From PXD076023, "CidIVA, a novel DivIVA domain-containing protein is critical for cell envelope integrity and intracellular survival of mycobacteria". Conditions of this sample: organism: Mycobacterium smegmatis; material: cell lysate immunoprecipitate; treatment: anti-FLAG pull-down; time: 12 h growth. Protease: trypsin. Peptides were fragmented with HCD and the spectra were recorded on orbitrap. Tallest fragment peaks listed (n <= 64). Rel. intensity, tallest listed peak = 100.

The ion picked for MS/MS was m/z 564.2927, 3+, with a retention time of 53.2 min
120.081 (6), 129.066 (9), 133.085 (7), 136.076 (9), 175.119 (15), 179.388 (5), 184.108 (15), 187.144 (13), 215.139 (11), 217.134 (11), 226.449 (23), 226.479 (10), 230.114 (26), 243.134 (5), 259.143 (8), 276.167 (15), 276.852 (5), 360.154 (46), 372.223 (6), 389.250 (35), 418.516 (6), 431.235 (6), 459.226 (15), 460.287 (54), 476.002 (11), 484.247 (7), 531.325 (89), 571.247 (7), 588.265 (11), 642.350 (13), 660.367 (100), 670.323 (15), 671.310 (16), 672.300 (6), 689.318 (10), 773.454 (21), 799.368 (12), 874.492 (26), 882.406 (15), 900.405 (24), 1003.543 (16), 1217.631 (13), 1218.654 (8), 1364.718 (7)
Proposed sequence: GATPFDVETLEAALTR, very strong, 99%
PTMs: none
Mass error: -0.6 ppm
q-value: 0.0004
Fragment matches: 120.081 Imm-F | 129.066 b(2) | 175.119 y(1) | 187.144 internal TL-CO | 215.139 internal TL | 230.114 b(3) | 243.134 internal LE | 259.143 y(2)-NH3 | 276.167 y(2) | 360.154 internal PFD | 372.223 y(3)-NH3 | 389.250 y(3) | 459.226 internal PFDV | 460.287 y(4) | 531.325 y(5) | 571.247 b(6)-H2O | 588.265 internal PFDVE | 642.350 y(6)-H2O | 660.367 y(6) | 670.323 b(7)-H2O | 689.318 internal PFDVET | 773.454 y(7) | 799.368 b(8)-H2O | 874.492 y(8) | 900.405 b(9)-H2O | 1003.543 y(9) | 1217.631 y(11) | 1364.718 y(12)